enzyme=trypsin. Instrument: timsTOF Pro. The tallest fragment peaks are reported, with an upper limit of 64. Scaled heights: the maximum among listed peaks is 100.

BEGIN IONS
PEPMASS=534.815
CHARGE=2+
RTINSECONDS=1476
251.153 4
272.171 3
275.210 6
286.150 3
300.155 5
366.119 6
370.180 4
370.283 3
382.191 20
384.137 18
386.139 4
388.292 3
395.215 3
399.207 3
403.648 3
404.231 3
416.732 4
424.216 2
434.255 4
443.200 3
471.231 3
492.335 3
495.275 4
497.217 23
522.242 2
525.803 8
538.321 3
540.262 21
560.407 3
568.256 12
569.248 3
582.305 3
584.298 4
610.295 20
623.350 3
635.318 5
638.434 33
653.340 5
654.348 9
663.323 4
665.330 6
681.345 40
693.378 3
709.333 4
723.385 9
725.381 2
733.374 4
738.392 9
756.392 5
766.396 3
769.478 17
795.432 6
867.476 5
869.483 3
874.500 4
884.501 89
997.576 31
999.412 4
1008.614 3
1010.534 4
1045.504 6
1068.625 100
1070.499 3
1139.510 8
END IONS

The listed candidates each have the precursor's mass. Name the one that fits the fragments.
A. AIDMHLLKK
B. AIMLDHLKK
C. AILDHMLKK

The answer is A, AIDMHLLKK. How many b and y ions match? 9 for A, 5 for B and 5 for C.

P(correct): 99%
Fragment assignments: 1068.625 prec, 884.501 y7, 681.345 b6, 638.434 y5, 997.576 y8, 497.217 int IDMH, 540.262 a5, 382.191 int MHL, 384.137 int DMH, 769.478 y6, 568.256 b5, 275.210 y2, 653.340 a6, 867.476 y7-NH3, 300.155 b3, 663.323 b6-H2O, 495.275 int MHLL, 388.292 y3, 370.283 y3-H2O